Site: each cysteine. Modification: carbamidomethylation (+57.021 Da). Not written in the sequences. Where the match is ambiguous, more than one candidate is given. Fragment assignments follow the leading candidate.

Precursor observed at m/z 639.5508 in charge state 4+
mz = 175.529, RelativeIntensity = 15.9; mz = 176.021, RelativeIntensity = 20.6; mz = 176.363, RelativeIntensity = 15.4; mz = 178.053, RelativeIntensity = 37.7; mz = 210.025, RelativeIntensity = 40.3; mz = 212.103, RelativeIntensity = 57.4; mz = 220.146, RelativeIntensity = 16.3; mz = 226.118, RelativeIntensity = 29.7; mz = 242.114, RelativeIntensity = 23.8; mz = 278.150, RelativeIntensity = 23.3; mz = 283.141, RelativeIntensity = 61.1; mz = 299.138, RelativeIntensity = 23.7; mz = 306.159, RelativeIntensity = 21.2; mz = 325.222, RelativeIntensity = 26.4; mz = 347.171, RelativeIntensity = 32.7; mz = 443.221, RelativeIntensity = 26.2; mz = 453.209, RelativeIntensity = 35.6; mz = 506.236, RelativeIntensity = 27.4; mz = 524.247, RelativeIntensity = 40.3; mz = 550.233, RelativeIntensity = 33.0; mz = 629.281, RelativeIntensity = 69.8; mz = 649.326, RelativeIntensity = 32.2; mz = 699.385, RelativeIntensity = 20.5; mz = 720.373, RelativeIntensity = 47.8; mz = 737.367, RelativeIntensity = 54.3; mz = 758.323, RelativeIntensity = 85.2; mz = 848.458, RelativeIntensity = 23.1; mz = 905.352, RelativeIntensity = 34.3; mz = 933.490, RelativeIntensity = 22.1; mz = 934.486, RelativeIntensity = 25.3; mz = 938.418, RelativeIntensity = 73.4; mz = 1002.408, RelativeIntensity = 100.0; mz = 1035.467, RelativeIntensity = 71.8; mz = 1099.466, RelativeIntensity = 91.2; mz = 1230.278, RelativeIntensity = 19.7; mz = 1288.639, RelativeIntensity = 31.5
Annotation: 212.103 = int. PGG; 226.118 = b3; 242.114 = int. PGS; 283.141 = b4; 299.138 = int. GPGS; 306.159 = y2; 325.222 = int. PVK; 443.221 = y3; 453.209 = int. PGGPGS; 506.236 = b7-H2O; 524.247 = b7; 550.233 = y9++; 629.281 = y5; 720.373 = b9; 758.323 = y6; 848.458 = b10; 905.352 = y7; 938.418 = y8-CH4SO; 1002.408 = y8; 1035.467 = y9-CH4SO; 1099.466 = y9
Potential peptides:
#1 APGGPGSPVKGPGYYAPPM[+15.9949]EGEHMR | 98%
Mods: oxidation on M19; Monoisotopic mass: 2554.1733 Da; Intensity explained: 71%; Precursor neutral mass: 2554.174 Da; Order not shown by the fragments: A1-G3, P5-S7, P8-V9, G11-A16, G21-E22, M24-R25

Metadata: The study's record names Leishmania tarentolae and Trypanosoma cruzi cruzi. Instrument = Q Exactive.